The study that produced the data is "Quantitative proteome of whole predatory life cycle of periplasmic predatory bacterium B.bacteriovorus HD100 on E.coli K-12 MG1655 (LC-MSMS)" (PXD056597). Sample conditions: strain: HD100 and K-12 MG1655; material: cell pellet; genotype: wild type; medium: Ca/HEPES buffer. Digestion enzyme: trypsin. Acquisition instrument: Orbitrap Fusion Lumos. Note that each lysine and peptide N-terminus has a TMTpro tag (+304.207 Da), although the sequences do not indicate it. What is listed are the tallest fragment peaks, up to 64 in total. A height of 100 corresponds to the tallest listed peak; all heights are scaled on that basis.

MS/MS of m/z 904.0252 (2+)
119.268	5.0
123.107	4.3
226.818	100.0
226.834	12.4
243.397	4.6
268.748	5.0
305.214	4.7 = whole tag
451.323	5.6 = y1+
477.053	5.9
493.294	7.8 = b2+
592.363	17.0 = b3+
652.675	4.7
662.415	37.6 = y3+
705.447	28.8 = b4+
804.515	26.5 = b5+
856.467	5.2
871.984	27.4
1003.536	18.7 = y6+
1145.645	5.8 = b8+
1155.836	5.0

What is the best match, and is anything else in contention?
STVIVPEDPNK
P(correct): 99%
Could also be: n/a

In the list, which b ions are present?
b2, b3, b4, b5 and b8.

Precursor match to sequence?
Calc. m/z 904.0265, error -1.4 ppm.

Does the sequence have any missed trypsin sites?
No missed cleavages.

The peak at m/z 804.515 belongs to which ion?
m/z 804.515, ion b5+, the first 5 residues (STVIV), charge 1+.